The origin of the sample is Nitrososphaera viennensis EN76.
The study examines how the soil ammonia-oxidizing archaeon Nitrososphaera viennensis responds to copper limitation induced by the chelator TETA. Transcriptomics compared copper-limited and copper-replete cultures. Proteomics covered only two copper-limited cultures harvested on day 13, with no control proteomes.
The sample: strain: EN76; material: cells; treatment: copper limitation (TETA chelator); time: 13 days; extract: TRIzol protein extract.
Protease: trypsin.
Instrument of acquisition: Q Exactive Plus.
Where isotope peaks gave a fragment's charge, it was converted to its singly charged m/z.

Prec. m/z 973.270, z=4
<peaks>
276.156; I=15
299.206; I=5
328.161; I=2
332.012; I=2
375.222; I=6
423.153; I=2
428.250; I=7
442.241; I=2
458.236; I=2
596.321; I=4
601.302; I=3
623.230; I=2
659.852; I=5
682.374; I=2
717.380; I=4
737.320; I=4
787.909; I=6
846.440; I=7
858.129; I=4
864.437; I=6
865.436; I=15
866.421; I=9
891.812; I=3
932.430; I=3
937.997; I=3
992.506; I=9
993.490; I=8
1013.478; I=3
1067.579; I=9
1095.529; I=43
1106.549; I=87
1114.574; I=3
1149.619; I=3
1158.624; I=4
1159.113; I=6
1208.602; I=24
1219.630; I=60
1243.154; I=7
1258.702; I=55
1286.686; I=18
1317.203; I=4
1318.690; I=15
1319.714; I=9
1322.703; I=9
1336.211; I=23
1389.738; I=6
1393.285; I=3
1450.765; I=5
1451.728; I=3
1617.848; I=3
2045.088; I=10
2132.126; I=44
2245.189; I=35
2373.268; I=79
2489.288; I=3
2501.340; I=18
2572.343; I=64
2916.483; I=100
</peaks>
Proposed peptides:
#1 KAVETTSFQNIVAQGAISGLKEFPDDRDIASLLVEK | confident, 99%
Molecular formula: C172H281N45O57
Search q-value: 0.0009
Stretches of unproven order: K1-V3, T5-S7, G19-L20, K21-E22, F23-D25, D26-L33, E35-K36
Matched peaks:
  276.156 y2
  299.206 b3
  328.161 int(AQGA)
  375.222 y3
  428.250 b4
  659.852 b12²⁺
  682.374 y18³⁺
  717.380 b7
  787.909 b15²⁺
  846.440 b8-H2O
  858.129 y24³⁺
  864.437 b8
  865.436 y15-NH3²⁺
  937.997 y16²⁺
  992.506 b9
  1106.549 b10
  1149.619 y21-H2O²⁺
  1158.624 y21²⁺
  1219.630 b11
  1258.702 y11
  1286.686 y24²⁺
  1318.690 b12
  1336.211 y25²⁺
  1389.738 b13
  1617.848 y14
  2045.088 y18
  2132.126 y19
  2245.189 y20
  2373.268 y22
  2501.340 y23
  2572.343 y24